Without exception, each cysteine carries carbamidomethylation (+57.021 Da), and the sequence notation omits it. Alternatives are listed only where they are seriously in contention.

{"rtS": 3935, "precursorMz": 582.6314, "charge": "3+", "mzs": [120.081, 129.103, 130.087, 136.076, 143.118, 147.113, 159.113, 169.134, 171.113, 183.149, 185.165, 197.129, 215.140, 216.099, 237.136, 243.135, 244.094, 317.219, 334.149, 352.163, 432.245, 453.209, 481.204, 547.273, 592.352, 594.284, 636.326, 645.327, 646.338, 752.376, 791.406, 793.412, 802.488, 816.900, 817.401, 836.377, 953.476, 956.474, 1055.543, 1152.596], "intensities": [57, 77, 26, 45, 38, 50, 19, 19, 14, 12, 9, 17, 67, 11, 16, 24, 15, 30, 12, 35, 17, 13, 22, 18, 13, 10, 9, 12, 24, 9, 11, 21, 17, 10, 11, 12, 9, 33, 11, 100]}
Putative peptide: LEDVHPVYFVDDGIK, probability 99%
Mods: none; Chemical formula: C81H120N18O25; Monoisotopic mass: 1744.8672 Da; Share of listed intensity explained: 87%; From protein: Carbohydrate ABC transporter membrane protein 2, CUT1 family (Ferpe_0195, H9UA03); Residues: 470-484; Protein's organism: Fervidobacterium pennivorans; Neutral mass: 1744.872 Da
Peak labels: 147.113 = y1, 317.219 = y3, 159.113 = y3^2+, 432.245 = y4, 547.273 = y5, 646.338 = y6, 793.412 = y7, 956.474 = y8, 1055.543 = y9, 1152.596 = y10, 645.327 = y11^2+, 752.376 = y13^2+, 816.900 = y14^2+, 243.135 = b2, 594.284 = b5, 953.476 = b8, 129.103 = y1-H2O, 130.087 = y1-NH3, 636.326 = y11-H2O^2+, 215.140 = a2, 143.118 = internal GI-CO, 169.134 = internal PV-CO, 171.113 = internal GI, 197.129 = internal PV, 237.136 = internal VH, 352.163 = internal DVH, 481.204 = internal EDVH, 120.081 = imm. F, 136.076 = imm. Y, 817.401 = y14^2+ M+1

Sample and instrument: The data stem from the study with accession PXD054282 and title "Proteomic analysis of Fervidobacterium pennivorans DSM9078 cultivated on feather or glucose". Material from Fervidobacterium pennivorans DSM 9078 was analysed. Conditions of this sample: strain: DSM 9078; genome: CP003260. The digestion used trypsin. The mass spectrometer used for acquisition was Orbitrap Exploris 480.